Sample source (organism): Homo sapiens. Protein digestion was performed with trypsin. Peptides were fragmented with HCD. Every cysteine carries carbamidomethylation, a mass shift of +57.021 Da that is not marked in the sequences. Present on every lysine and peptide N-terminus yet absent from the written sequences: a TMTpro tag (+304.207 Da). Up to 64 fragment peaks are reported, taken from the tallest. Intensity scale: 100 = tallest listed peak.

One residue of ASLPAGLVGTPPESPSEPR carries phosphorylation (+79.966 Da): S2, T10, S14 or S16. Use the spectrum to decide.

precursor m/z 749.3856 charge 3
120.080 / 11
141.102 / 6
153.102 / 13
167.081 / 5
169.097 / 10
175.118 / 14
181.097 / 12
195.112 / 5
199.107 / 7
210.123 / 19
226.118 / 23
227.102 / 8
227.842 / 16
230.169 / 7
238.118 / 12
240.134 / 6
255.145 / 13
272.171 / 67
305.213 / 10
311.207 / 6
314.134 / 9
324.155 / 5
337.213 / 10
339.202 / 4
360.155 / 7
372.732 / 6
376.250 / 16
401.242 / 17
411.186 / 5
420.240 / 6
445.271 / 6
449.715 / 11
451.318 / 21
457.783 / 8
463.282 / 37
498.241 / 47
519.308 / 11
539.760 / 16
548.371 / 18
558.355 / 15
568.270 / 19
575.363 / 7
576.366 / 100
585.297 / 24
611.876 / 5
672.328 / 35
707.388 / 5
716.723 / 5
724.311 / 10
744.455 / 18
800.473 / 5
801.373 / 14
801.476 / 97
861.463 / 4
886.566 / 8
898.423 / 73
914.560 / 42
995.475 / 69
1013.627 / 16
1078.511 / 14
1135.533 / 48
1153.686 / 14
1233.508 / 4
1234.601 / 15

y9^2+ at 498.241, y8 at 898.423 and y9 at 995.475 can be explained by T10 but not by S14. On the basis of y9^2+ at 498.241, y8 at 898.423 and y9 at 995.475, the site that fits is T10, not S16. Localization to T10 is in line with b3 at 576.366, b6 at 801.476 and b7 at 914.560; localization to S2 is not. With the modification at T10, the peptide reads ASLPAGLVGT[Phospho]PPESPSEPR.

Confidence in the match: 0.99
Ions assigned: internal-PA-CO (141.102), internal-PA (169.097), y1 (175.118), internal-PP (195.112), internal-PE-CO (199.107), internal-PAG (226.118), internal-PE (227.102), y2-NH3 (255.145), y2 (272.171), intact tag (305.213), internal-PES (314.134), internal-PPE (324.155), internal-LPAG (339.202), b1 (376.250), internal-PPES (411.186), b2-H2O (445.271), y8^2+ (449.715), b2 (463.282), y9^2+ (498.241), y10-H3PO4^2+ (539.760), a3 (548.371), b3-H2O (558.355), y5-NH3 (568.270), b3 (576.366), y5 (585.297), y6 (672.328), precursor-H3PO4^3+ (716.723), b5 (744.455), y7 (801.373), b6 (801.476), a7 (886.566), y8 (898.423), b7 (914.560), y9 (995.475), b8 (1013.627), y10-H3PO4 (1078.511), y11-H3PO4 (1135.533), b10-H3PO4 (1153.686), y11 (1233.508), y12-H3PO4 (1234.601)